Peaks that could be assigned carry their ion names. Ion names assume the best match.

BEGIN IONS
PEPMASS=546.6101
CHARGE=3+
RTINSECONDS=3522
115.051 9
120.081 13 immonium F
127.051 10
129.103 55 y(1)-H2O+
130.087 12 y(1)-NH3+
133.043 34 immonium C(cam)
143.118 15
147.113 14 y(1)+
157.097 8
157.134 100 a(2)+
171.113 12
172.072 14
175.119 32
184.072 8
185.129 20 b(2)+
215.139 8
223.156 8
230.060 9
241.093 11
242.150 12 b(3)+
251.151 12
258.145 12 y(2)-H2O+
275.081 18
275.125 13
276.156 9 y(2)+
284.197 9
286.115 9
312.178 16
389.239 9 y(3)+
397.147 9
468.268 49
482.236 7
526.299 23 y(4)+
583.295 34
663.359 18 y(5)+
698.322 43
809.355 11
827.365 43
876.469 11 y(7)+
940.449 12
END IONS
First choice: AIGVC(+57.02)NFNVHHLEK (tentative); AIGVC(+57.02)NFNVHHIEK (tentative)
Leucine and isoleucine cannot be told apart here.
Neutral mass: 1636.808 Da

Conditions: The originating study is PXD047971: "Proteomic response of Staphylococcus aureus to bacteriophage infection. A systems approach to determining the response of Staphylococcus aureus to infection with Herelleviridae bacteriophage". The sample under study is from Staphylococcus aureus. Recorded for this sample: strain: SA191REV (sequence type 239); material: cells; medium: LB. Enzyme: trypsin. Instrument | Q Exactive HF.